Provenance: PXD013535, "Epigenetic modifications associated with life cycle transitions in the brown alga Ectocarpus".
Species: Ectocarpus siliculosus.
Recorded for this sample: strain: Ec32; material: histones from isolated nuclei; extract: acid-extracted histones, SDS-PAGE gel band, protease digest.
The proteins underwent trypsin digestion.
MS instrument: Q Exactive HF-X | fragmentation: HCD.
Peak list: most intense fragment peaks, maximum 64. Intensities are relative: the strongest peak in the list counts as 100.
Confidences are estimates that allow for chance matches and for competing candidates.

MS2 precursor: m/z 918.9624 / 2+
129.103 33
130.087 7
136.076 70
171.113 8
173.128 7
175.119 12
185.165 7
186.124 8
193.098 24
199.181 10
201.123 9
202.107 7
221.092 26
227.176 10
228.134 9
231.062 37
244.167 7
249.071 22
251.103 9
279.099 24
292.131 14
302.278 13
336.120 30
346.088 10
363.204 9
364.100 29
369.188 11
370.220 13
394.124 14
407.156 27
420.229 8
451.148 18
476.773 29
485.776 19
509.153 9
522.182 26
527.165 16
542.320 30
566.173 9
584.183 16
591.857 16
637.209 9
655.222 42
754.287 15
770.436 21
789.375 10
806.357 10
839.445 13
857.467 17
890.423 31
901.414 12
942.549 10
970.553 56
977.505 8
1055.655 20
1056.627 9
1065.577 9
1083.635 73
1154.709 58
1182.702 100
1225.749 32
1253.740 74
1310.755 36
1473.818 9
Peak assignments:
1182.70  b12
1253.74  b13
1083.64  b11
136.08  immonium Y
1154.71  a12
970.55  b10
655.22  y6
231.06  y2-H2O
1310.76  b14
1225.75  a13
542.32  b11 2+
336.12  internal-GYD
364.10  y3
476.77  b10-H2O 2+
407.16  internal-AGYD
221.09  internal-GY
193.10  internal-GY-CO
279.10  internal-YD
249.07  y2
770.44  b8
485.78  b10 2+
451.15  internal-GYDD
857.47  b9
584.18  y5
527.17  y4
591.86  b12 2+
754.29  y7
292.13  internal-AGY
394.12  internal-YDD
370.22  b4
839.45  b9-H2O
346.09  y3-H2O
227.18  internal-LL
199.18  internal-LL-CO
942.55  a10
566.17  y5-H2O
201.12  internal-SL
1473.82  b15
509.15  y4-H2O
251.10  internal-YD-CO
228.13  internal-VAG
637.21  y6-H2O
171.11  internal-VA
186.12  a3
420.23  b9-H2O 2+
173.13  internal-SL-CO
Proposed peptide: GGVRPFGVSLLVAGYDDD
Est. probability: 0.99
Mods: none | Formula: C82H125N21O27 | Calculated monoisotopic mass: 1835.9054 Da | Error: +2.6 ppm | Explained intensity: 83% | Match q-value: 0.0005 | Source protein: Proteasome alpha-type subunits domain-containing protein (Esi_0363_0007, D7FZD1) | Residues: 125-142 | Precursor neutral mass: 1835.910 Da | Peptide ends: one end was not made by the enzyme | Order taken from the database: G1-R4, P5-V8